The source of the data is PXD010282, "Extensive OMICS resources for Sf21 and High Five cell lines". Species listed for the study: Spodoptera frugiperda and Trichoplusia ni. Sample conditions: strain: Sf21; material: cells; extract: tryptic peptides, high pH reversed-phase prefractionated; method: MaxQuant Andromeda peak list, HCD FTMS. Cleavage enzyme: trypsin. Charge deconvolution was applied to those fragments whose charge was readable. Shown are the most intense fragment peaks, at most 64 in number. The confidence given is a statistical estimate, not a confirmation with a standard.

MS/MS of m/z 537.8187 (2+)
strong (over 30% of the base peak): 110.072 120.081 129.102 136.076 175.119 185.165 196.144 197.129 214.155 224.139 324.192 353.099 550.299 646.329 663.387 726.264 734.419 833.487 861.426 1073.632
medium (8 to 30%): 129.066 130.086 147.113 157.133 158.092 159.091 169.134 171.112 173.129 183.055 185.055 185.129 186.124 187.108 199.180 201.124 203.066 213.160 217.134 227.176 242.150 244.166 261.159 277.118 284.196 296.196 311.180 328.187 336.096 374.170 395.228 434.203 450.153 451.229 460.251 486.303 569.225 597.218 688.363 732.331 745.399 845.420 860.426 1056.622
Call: QLVALVFER [99%]
Elemental formula: C50H83N13O13
Calculated mass: 1073.6233 Da
Error: -0.4 ppm
Matched intensity: 34%
Backbone bonds with an ion: 6 of 8
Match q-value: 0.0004
Precursor neutral mass: 1073.623 Da
Stretches of unproven order: Q1-L2, F7-E8
Peak identities: immonium F at 120.081, y1-NH3 at 158.092, y1 at 175.119, a2 at 214.155, b2-H2O at 224.139, b2 at 242.150, LVA internal at 284.196, b3-NH3 at 324.192, b4-NH3 at 395.228, y3-NH3 at 434.203, y3 at 451.229, y4 at 550.299, y5 at 663.387, y6 at 734.419, y7 at 833.487